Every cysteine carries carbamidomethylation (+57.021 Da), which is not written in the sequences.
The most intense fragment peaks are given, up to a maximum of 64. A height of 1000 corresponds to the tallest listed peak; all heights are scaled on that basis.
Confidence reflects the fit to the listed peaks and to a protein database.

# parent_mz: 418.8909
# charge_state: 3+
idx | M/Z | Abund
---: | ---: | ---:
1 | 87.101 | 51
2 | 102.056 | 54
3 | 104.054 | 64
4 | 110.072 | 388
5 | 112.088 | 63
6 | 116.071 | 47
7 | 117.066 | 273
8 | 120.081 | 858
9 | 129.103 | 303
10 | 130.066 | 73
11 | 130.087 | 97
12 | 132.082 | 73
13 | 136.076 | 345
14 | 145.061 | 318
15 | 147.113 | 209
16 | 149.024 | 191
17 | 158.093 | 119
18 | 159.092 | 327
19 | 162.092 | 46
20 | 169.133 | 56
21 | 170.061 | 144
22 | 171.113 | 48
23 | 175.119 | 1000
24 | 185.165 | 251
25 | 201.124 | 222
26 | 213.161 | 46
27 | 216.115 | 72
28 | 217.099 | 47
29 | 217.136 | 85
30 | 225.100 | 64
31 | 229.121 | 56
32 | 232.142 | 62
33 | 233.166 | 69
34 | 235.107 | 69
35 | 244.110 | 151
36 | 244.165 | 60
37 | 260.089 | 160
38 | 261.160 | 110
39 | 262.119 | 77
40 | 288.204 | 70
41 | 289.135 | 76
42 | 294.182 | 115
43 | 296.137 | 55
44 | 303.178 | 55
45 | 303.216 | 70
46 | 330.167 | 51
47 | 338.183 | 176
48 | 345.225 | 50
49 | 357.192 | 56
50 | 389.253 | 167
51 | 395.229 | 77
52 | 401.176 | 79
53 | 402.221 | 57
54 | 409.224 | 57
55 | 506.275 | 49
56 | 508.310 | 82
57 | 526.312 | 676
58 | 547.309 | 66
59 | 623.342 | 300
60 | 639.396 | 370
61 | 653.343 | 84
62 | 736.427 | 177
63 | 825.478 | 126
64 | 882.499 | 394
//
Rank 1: SGDLGWIHTLR [near certain]
Mods: none; Theoretical neutral mass: 1253.6517 Da; Explained intensity: 49%; From protein: Inositol 2-dehydrogenase (idhA, A0ABY3Z6B6); Protein positions: 135-145; Species: Streptomyces rimosus; Precursor neutral mass: 1253.651 Da; Order not shown by the fragments: S1-G2
Identified fragments: imm H = 110.072, imm R-NH3 = 112.088, a(2) = 117.066, b(2) = 145.061, y(1)-NH3 = 158.093, imm W = 159.092, internal LG = 171.113, y(1) = 175.119, internal DL-CO = 201.124, internal GW-CO = 216.115, internal DL = 229.121, internal GW = 244.110, b(3) = 260.089, y(2) = 288.204, internal LGW = 357.192, y(3) = 389.253, y(4) = 526.312, y(5) = 639.396, y(6) = 825.478, y(7) = 882.499

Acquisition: Derived from Streptomyces rimosus subsp. rimosus. Conditions of this sample: material: cells. The proteins had been digested by trypsin. Analysis was carried out on Q Exactive HF. Peaks come from MaxQuant's processed lists, in which most multiply charged fragments are given as 1+.